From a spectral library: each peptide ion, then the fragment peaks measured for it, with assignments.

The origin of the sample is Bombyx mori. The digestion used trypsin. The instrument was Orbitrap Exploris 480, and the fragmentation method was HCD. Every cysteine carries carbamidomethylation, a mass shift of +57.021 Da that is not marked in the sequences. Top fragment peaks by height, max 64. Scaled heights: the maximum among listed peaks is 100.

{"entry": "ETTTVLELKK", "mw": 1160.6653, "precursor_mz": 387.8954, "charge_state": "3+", "x": [127.087, 129.102, 130.086, 136.076, 140.071, 145.097, 147.113, 155.118, 157.097, 157.133, 167.082, 173.093, 173.129, 175.106, 185.092, 185.128, 195.076, 199.108, 201.124, 203.103, 207.113, 212.139, 213.087, 213.160, 215.139, 216.135, 225.098, 227.103, 230.149, 234.145, 242.186, 243.134, 251.150, 269.162, 272.171, 275.208, 306.160, 340.186, 381.213, 403.214, 403.715, 449.258, 459.754, 468.240, 477.245, 517.337, 535.223, 563.800, 564.289, 572.804, 573.305, 581.329, 589.357, 630.420, 660.401, 668.362, 677.361, 729.496, 746.388, 764.396, 787.406, 805.421, 918.502, 1048.551], "abundance": [3.95, 100.00, 25.15, 2.31, 7.20, 9.34, 16.15, 2.32, 5.86, 2.56, 2.44, 4.35, 10.11, 8.51, 9.91, 2.47, 2.51, 9.22, 3.77, 5.47, 2.91, 3.19, 1.99, 3.19, 2.07, 4.70, 2.92, 18.23, 6.03, 16.22, 2.52, 2.30, 3.50, 2.03, 2.88, 2.80, 3.37, 4.51, 3.98, 3.04, 3.13, 1.88, 2.02, 6.74, 3.18, 4.32, 1.89, 2.11, 5.01, 7.17, 7.71, 3.49, 2.20, 8.70, 3.21, 10.83, 2.10, 2.62, 2.13, 2.45, 2.42, 7.29, 3.55, 1.95], "ann": ["", "y1-H2O", "y1-NH3", "", "", "", "y1", "", "", "", "", "", "", "", "", "", "", "", "", "a2", "", "", "b2-H2O", "", "", "", "", "", "", "", "", "", "", "", "", "y2", "", "", "", "", "", "", "", "", "", "y4", "", "", "", "", "", "", "", "y5", "", "", "", "y6", "", "", "", "", "", ""]}
Probability: 99%

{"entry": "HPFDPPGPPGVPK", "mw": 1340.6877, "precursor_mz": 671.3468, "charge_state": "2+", "x": [147.113, 159.093, 172.072, 175.088, 175.119, 188.071, 189.099, 197.129, 214.155, 217.136, 225.098, 226.156, 230.114, 233.093, 235.119, 239.113, 242.150, 244.166, 245.126, 256.130, 261.157, 262.152, 267.109, 272.172, 275.127, 278.154, 312.158, 330.109, 360.154, 364.179, 365.223, 375.237, 387.133, 411.221, 412.227, 414.239, 469.775, 479.205, 488.320, 497.218, 541.220, 559.358, 565.315, 570.814, 574.338, 602.331, 640.344, 654.311, 656.339, 662.350, 662.844, 730.331, 748.326, 801.485, 828.426, 845.492, 854.379, 899.465, 938.546, 981.457, 999.475, 1052.541, 1080.535, 1098.543], "abundance": [35.94, 8.97, 33.84, 18.69, 40.43, 12.24, 11.86, 8.17, 18.88, 13.01, 8.45, 17.42, 12.10, 8.58, 39.62, 10.25, 15.43, 87.40, 8.21, 14.88, 10.33, 13.64, 20.47, 25.22, 8.40, 8.58, 12.73, 14.98, 13.90, 14.94, 17.93, 16.05, 11.67, 8.25, 8.58, 13.51, 63.13, 26.20, 8.73, 12.99, 11.63, 25.85, 14.45, 8.91, 9.97, 22.36, 8.42, 8.05, 16.96, 20.39, 15.05, 9.67, 8.54, 84.33, 8.39, 57.81, 8.37, 8.40, 100.00, 9.25, 9.43, 13.85, 20.46, 9.58], "ann": ["y1", "", "", "", "", "", "", "", "", "", "", "y2-H2O", "", "", "b2", "", "", "y2", "", "", "", "", "", "", "", "", "", "", "int. PFD", "b3-H2O", "", "", "", "", "", "", "", "b4-H2O", "", "b4", "", "", "", "", "", "", "", "", "", "p-H2O^2", "p-NH3^2", "b7-H2O", "", "", "", "y9", "", "", "", "b10-H2O", "b10", "", "b11-H2O", "b11"]}
Probability: 90%

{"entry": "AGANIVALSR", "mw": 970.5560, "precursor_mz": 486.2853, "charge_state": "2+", "x": [102.055, 104.053, 110.071, 120.081, 127.087, 129.066, 129.102, 130.087, 136.076, 141.066, 147.113, 155.082, 158.093, 159.092, 175.091, 175.119, 185.165, 186.088, 191.085, 197.128, 200.103, 200.139, 217.134, 219.080, 221.104, 228.135, 232.141, 243.109, 245.126, 249.098, 262.151, 269.125, 276.168, 286.152, 297.120, 299.172, 314.146, 346.139, 347.170, 358.210, 375.236, 382.209, 399.237, 407.209, 410.205, 412.159, 427.230, 446.273, 457.174, 478.247, 481.279, 545.341, 555.323, 567.252, 579.294, 598.346, 658.426, 726.297, 753.332, 772.470, 824.372, 834.355, 843.513, 900.527], "abundance": [5.53, 3.49, 8.50, 25.59, 8.75, 28.03, 9.88, 7.06, 7.57, 4.07, 10.03, 13.17, 6.05, 10.27, 5.05, 20.25, 4.90, 15.53, 13.31, 3.44, 11.64, 10.96, 4.61, 4.46, 7.88, 5.32, 18.20, 10.05, 9.61, 11.91, 7.68, 10.69, 3.41, 4.31, 4.87, 4.14, 16.85, 3.75, 6.25, 4.44, 9.69, 15.75, 8.00, 6.56, 4.36, 4.60, 6.89, 53.03, 3.58, 9.63, 4.08, 100.00, 3.65, 14.51, 13.22, 4.29, 25.29, 4.18, 9.89, 21.73, 3.34, 4.17, 4.24, 4.21], "ann": ["", "", "", "", "", "b2", "", "", "", "", "", "", "y1-NH3", "", "", "y1", "", "int. AN", "", "", "b3", "int. NI-CO", "", "", "", "int. NI", "", "int. GAN", "y2-NH3", "", "y2", "", "", "a4", "b4-NH3", "int. ANI", "b4", "", "", "y3-NH3", "y3", "", "a5", "", "b5-NH3", "", "b5", "y4", "", "", "", "y5", "", "", "", "", "y6", "", "", "y7", "", "", "y8", "y9"]}
Probability: 99%

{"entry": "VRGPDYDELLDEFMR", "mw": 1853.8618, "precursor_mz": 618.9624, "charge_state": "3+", "x": [158.094, 159.092, 175.119, 183.150, 185.166, 199.181, 201.124, 214.120, 217.083, 226.083, 227.176, 229.119, 239.151, 243.109, 245.077, 249.158, 256.176, 277.155, 279.100, 289.132, 292.132, 306.160, 330.678, 342.174, 358.163, 374.151, 388.191, 389.145, 391.239, 392.146, 402.190, 406.172, 436.205, 453.228, 460.223, 491.257, 502.235, 505.243, 519.257, 525.279, 564.257, 582.271, 607.329, 608.325, 660.254, 679.303, 688.342, 689.358, 697.298, 801.488, 803.369, 808.457, 809.455, 810.383, 904.417, 909.488, 910.493, 923.465, 932.412, 1008.557, 1009.559, 1017.500, 1045.498, 1052.502], "abundance": [4.19, 4.81, 24.78, 4.51, 4.60, 18.49, 6.29, 3.58, 4.56, 10.67, 15.78, 5.36, 6.59, 56.93, 17.36, 5.18, 4.77, 12.56, 4.19, 7.86, 4.64, 6.81, 4.87, 5.71, 5.44, 4.76, 3.84, 8.81, 5.37, 5.84, 6.08, 60.01, 5.13, 21.78, 3.63, 4.83, 3.59, 3.70, 9.48, 33.84, 6.43, 48.17, 3.99, 5.03, 5.15, 3.61, 12.15, 4.28, 100.00, 8.53, 50.93, 4.76, 5.69, 69.43, 18.71, 7.97, 15.67, 14.95, 94.48, 5.29, 14.25, 14.15, 31.54, 4.82], "ann": ["y1-NH3", "", "y1", "", "", "int. LL-CO", "int. LD-CO", "", "int. DE-CO", "", "int. LL", "int. LD", "b2-NH3", "", "int. DE", "", "b2", "", "int. DY", "y2-NH3", "", "y2", "", "", "int. DEL", "", "", "", "", "int. DEF", "b7^2", "", "y3-NH3", "y3", "", "", "", "", "", "b5", "y4-H2O", "y4", "", "", "", "", "b6", "", "y5", "", "b7", "", "", "y6", "a8", "", "", "y7", "b8", "", "", "a9", "b9", "y8"]}
Probability: 99%